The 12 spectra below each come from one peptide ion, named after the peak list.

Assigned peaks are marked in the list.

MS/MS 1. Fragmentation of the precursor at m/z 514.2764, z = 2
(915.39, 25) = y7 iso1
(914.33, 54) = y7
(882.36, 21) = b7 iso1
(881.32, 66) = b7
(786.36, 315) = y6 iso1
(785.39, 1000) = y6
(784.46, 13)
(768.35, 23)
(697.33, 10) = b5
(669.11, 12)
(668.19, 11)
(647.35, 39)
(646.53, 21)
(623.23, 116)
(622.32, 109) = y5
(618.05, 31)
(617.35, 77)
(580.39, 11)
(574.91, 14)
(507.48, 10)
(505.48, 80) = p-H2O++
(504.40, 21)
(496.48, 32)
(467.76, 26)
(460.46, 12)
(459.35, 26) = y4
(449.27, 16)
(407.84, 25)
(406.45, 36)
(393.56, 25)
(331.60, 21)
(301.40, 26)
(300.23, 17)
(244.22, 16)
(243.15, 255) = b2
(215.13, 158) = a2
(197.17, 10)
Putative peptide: LEYYQAIK (almost certain, 99%)
Precursor mass error: -0.3 ppm

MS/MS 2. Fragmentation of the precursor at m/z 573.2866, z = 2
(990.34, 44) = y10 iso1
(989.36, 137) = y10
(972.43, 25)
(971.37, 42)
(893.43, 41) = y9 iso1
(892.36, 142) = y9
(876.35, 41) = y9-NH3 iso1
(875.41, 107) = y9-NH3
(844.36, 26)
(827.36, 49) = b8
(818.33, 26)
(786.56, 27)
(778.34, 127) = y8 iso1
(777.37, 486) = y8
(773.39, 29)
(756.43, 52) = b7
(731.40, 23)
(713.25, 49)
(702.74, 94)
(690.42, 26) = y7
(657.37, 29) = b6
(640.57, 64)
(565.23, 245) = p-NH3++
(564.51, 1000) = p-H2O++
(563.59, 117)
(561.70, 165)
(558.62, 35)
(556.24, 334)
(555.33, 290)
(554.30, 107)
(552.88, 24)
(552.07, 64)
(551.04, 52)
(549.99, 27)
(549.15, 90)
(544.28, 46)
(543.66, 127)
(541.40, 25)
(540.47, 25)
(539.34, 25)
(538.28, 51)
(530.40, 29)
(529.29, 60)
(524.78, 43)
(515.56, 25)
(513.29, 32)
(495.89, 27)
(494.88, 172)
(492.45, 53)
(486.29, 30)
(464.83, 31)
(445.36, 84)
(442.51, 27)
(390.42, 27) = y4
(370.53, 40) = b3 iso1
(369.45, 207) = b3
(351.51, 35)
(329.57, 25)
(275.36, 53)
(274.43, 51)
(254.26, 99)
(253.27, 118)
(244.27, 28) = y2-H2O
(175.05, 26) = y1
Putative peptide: RPDSSNVAGSR (almost certain, 99%)
Precursor mass error: +0.1 ppm

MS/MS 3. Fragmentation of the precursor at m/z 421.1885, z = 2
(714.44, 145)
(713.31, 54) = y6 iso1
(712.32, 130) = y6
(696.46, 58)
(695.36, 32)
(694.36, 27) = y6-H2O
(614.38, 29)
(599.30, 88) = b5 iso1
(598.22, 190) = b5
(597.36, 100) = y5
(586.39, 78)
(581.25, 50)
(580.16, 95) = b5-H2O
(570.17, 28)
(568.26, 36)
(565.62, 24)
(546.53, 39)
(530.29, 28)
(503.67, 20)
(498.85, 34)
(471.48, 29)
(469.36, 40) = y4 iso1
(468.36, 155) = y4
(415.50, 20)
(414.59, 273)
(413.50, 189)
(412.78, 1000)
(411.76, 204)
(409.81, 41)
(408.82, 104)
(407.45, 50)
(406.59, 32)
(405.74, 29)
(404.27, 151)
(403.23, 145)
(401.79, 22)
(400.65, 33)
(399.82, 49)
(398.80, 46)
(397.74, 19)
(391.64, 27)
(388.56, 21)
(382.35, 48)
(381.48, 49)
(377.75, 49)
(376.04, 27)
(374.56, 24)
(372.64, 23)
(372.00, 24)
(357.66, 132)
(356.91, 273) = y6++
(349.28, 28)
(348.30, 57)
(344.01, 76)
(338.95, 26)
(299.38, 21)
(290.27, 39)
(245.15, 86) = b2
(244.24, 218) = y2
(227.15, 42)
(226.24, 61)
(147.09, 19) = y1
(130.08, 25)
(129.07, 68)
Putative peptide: (ac)-SDESHPK (almost certain, 99%)
Precursor mass error: +1.3 ppm

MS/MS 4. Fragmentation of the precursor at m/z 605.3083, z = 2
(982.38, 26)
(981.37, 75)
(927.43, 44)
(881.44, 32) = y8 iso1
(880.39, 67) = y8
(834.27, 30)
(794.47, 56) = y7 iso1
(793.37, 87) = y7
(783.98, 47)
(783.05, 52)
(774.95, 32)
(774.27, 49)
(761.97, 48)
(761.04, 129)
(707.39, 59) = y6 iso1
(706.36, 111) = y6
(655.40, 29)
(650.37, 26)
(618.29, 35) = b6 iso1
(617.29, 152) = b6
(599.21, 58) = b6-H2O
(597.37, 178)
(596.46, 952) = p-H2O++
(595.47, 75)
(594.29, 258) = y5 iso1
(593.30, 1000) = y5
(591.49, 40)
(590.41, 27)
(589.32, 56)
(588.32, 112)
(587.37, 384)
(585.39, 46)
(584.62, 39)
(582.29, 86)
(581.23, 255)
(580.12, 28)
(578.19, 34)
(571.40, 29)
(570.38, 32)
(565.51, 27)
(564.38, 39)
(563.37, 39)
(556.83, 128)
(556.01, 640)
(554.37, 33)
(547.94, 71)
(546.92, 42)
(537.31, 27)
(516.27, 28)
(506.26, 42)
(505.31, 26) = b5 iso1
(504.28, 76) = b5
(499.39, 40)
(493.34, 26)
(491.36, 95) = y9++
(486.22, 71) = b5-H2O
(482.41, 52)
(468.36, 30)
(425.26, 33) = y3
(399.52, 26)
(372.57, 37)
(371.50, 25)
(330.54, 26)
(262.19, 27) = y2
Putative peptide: LDTSSIPAYSR (almost certain, 99%)
Precursor mass error: -1.4 ppm

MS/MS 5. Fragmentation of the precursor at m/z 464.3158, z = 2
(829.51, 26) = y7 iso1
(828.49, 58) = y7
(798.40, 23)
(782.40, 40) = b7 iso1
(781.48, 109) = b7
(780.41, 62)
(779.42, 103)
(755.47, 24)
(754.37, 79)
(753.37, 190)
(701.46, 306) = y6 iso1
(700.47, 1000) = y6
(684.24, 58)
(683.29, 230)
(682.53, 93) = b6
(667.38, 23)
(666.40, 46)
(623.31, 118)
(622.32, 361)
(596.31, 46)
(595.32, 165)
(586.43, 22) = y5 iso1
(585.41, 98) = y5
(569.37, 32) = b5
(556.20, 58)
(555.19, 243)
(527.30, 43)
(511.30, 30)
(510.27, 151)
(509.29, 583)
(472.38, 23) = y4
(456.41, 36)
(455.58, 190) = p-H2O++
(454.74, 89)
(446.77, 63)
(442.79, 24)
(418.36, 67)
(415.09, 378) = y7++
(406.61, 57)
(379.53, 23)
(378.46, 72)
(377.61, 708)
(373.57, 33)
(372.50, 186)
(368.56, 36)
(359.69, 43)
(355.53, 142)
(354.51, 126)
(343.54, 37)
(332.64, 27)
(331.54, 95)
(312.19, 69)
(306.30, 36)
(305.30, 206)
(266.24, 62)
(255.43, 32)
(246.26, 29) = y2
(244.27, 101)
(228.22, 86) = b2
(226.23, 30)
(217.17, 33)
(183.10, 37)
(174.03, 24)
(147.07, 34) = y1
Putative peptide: VKDLLIVK (almost certain, 99%)
Precursor mass error: +0.6 ppm

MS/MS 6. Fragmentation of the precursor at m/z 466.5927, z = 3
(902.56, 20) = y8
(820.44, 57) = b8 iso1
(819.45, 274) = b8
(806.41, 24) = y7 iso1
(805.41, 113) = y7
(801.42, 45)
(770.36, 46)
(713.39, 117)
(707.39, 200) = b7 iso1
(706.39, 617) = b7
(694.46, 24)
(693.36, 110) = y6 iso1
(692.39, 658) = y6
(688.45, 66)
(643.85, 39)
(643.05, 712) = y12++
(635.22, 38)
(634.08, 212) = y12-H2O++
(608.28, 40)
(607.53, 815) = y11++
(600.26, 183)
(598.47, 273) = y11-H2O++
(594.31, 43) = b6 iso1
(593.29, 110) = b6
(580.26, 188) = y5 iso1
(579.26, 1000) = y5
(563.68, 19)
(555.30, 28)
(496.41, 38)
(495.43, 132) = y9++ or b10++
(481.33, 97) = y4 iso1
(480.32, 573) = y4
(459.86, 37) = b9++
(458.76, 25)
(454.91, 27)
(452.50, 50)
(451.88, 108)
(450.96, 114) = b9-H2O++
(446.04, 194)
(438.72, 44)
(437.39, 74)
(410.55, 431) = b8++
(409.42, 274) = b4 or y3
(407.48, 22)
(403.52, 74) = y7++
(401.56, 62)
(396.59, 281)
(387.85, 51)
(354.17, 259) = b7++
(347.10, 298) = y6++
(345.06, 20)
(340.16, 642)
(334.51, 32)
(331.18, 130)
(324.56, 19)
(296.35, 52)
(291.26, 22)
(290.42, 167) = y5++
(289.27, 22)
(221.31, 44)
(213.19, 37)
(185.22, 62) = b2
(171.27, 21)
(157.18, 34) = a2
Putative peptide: IASHSPIIVALC(mmts)K (almost certain, 99%)
Precursor mass error: -0.6 ppm

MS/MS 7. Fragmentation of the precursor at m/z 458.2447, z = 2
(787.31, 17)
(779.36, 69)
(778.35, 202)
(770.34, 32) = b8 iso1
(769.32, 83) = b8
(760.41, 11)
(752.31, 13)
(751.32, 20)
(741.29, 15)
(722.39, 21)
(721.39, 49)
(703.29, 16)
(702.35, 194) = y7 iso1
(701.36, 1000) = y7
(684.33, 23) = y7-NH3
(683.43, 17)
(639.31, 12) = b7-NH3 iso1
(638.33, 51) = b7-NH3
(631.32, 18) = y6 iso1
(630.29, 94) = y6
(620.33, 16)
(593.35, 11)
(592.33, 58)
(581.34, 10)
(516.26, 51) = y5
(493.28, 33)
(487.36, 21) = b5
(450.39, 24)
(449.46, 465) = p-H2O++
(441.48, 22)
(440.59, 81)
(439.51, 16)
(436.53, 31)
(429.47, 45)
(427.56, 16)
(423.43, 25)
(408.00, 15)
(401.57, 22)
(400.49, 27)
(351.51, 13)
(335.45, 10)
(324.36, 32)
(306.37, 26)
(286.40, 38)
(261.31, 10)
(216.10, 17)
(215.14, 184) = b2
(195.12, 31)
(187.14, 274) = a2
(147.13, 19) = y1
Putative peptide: TIANSPANK (highly likely, 90%)
Precursor mass error: -8.0 ppm

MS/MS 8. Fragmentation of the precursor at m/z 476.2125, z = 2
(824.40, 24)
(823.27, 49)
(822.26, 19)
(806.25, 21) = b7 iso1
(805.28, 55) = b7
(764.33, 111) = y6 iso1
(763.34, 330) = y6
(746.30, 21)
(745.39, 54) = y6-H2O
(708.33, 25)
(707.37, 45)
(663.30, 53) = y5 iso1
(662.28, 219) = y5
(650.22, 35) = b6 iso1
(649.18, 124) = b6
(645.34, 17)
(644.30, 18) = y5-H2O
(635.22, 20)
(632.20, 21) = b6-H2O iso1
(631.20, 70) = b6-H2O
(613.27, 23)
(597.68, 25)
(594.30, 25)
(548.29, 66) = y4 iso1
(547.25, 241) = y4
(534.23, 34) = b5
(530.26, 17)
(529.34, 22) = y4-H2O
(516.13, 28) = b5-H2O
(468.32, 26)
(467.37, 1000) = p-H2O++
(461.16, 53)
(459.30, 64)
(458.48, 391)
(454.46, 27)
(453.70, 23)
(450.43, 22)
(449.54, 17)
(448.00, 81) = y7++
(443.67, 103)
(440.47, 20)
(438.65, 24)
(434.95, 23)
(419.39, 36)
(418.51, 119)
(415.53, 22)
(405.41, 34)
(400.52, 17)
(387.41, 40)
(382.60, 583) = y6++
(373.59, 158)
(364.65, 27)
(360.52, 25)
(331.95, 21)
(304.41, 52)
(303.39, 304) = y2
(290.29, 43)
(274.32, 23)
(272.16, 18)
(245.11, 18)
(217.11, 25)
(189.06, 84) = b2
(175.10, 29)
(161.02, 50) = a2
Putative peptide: GMTDEDRK (almost certain, 99%)
Precursor mass error: -2.4 ppm

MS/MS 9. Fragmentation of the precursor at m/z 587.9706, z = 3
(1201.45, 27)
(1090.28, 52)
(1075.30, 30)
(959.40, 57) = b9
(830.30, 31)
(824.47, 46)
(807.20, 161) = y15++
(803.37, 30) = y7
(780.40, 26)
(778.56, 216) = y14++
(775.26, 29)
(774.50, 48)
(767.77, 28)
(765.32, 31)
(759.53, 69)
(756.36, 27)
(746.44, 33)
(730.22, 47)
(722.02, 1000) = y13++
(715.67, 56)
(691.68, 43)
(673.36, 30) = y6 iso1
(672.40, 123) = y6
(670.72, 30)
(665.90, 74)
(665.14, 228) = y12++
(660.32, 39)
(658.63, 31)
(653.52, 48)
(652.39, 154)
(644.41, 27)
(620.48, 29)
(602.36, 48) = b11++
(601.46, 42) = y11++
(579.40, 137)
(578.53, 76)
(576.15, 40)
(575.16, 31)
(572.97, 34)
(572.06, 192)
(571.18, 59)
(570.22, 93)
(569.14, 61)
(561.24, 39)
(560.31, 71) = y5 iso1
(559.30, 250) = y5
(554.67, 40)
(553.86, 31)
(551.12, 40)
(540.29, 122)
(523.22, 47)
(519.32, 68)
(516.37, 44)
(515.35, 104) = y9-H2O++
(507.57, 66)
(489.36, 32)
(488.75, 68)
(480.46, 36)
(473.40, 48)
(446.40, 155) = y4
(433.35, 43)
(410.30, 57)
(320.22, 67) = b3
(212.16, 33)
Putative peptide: C(mmts)GILKPGEDMLILEGK (almost certain, 99%)
Precursor mass error: +1.4 ppm

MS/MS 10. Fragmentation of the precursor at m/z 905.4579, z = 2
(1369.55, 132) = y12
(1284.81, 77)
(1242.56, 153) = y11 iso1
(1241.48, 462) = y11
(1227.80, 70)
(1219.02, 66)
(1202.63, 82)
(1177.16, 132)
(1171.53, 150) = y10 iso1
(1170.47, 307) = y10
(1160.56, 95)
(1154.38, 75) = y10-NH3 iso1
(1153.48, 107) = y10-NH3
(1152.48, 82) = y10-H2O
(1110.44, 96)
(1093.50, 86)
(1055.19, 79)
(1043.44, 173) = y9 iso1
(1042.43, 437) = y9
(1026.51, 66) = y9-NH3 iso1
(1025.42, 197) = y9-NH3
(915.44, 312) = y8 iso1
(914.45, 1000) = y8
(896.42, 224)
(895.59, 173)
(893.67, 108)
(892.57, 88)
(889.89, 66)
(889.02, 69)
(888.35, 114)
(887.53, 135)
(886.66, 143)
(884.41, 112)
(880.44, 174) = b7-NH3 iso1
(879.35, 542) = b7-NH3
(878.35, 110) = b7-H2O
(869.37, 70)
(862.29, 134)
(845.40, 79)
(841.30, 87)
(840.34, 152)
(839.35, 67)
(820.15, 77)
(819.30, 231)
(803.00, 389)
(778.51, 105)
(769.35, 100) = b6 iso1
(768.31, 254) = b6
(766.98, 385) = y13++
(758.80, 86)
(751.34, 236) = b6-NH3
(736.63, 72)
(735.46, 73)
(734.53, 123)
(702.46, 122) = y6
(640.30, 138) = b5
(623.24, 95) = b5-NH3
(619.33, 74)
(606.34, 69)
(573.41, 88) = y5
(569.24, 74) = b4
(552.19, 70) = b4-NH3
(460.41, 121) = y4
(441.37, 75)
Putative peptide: YNYQAQQPDELSLIK (almost certain, 99%)
Precursor mass error: +3.7 ppm

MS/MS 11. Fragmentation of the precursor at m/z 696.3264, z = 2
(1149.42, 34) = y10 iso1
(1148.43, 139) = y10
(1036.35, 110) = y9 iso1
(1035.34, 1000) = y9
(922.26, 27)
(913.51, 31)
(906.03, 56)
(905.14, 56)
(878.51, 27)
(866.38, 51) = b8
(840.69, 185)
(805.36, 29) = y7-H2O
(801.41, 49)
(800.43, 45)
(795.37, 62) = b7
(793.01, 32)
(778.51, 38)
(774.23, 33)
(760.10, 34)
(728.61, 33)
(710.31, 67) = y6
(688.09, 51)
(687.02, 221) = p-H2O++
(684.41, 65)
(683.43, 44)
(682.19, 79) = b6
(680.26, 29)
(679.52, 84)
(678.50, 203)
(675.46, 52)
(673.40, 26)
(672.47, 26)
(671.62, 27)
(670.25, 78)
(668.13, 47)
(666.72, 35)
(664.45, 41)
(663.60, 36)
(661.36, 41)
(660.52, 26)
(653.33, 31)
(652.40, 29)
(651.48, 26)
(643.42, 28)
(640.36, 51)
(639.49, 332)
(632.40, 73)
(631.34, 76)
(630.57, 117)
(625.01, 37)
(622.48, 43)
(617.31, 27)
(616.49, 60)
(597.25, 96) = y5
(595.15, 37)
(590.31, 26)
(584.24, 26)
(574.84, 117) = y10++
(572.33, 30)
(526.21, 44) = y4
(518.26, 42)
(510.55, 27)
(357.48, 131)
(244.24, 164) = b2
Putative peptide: DQLPDILATEC(mmts)K (highly likely, 90%)
Precursor mass error: -6.5 ppm

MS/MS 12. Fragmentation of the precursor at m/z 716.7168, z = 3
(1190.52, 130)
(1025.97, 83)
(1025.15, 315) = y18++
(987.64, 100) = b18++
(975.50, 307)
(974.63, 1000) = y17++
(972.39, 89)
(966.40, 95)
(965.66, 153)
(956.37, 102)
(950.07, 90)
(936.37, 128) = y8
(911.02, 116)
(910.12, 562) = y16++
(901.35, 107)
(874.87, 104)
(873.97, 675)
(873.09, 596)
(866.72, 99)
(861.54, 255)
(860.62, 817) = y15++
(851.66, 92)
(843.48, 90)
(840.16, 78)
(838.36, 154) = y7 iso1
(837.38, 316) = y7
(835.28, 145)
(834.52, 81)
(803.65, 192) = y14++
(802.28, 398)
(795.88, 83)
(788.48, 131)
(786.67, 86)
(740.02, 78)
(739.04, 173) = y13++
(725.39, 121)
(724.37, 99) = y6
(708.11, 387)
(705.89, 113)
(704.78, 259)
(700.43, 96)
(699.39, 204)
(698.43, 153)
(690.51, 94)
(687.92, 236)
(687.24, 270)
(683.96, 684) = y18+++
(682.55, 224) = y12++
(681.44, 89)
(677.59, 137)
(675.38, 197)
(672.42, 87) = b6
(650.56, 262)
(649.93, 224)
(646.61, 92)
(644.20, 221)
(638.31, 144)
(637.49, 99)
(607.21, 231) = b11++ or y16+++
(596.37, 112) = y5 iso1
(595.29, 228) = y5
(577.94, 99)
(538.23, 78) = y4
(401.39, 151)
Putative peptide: VTEVNELADKLVLEGHPER (almost certain, 99%)
Precursor mass error: +2.9 ppm

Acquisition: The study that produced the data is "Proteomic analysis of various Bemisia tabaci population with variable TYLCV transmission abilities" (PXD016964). The sample was taken from Bemisia tabaci. Whole-body proteomes of nine laboratory-reared whitefly populations from two cryptic species (MEAM1 and MED) differing in their ability to transmit Tomato yellow leaf curl virus were compared. The aim was to find insect and bacterial symbiont proteins associated with efficient virus transmission, with three biological and three technical replicates per population. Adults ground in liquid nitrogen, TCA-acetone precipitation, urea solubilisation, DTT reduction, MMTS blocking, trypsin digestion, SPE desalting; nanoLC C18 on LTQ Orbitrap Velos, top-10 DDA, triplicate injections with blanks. Cleaved with trypsin. Instrument | LTQ Orbitrap Velos. Low-resolution MS/MS; allow 0.5 m/z on fragment masses.